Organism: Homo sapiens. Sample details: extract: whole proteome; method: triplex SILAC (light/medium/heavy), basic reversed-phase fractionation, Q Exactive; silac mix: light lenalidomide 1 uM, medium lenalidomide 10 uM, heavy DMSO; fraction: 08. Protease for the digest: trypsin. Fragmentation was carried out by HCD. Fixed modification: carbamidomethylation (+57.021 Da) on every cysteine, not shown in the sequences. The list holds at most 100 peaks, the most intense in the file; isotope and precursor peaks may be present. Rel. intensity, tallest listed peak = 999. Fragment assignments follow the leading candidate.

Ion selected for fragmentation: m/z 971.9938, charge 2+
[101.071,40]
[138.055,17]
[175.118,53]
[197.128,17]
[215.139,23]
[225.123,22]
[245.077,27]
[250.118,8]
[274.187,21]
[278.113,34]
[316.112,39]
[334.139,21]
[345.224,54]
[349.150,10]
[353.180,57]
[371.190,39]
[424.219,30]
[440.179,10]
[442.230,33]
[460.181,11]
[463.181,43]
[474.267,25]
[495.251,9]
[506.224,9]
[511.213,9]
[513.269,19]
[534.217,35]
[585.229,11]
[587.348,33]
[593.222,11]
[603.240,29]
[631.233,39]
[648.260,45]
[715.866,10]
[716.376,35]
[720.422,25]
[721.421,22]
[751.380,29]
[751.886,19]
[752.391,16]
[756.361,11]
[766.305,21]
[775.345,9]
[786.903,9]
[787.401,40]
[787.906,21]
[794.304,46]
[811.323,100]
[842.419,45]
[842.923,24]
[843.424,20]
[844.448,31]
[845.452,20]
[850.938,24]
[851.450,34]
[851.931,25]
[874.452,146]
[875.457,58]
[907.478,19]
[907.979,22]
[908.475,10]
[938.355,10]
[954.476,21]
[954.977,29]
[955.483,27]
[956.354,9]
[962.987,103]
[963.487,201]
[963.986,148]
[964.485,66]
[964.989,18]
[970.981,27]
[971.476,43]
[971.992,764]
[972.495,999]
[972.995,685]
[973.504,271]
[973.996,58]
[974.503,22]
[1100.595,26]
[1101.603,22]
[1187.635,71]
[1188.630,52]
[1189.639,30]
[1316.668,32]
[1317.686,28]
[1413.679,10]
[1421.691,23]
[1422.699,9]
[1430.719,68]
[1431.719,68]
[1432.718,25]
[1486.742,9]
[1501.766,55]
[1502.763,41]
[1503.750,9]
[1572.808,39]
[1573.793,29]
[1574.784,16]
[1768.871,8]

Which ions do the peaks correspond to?
175.118	y1 +R
274.187	y2 +V
345.224	y3 +A
474.267	y4 +E
587.348	y5 +L
844.448	y7 +QE
1100.595	y9 +KQ
1187.635	y10 +S
1316.668	y11 +E
1430.719	y12 +N
715.866	y12++
1501.766	y13 +A
751.380	y13++
1572.808	y14 +A
786.903	y14++
850.938	y15++ +Q
907.478	y16++ +L
371.190	b3 +ELQ
442.230	b4 +A
513.269	b5 +A
756.361	b7 +NE
1768.871	b16
1413.679	y12-NH3
842.419	y15-NH3++
225.123	b2-H2O
353.180	b3-H2O
424.219	b4-H2O
495.251	b5-H2O
215.139	a2
962.987	precursor-H2O++
963.487	precursor-NH3++
971.992	precursor++
101.071	immonium Q
751.886	y13++ M+1
752.391	y13++ M+2
842.923	y15-NH3++ M+1
843.424	y15-NH3++ M+2
845.452	y7 M+1
907.979	y16++ M+1
908.475	y16++ M+2
963.986	precursor-NH3++ M+1
964.485	precursor-NH3++ M+2
964.989	precursor-NH3++ M+3
972.495	precursor++ M+1
972.995	precursor++ M+2
973.504	precursor++ M+3
1101.603	y9 M+1
1188.630	y10 M+1
1189.639	y10 M+2
1431.719	y12 M+1
1432.718	y12 M+2
1502.763	y13 M+1

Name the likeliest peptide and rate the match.
ELQAANESKQQELEAVR, probability 0.99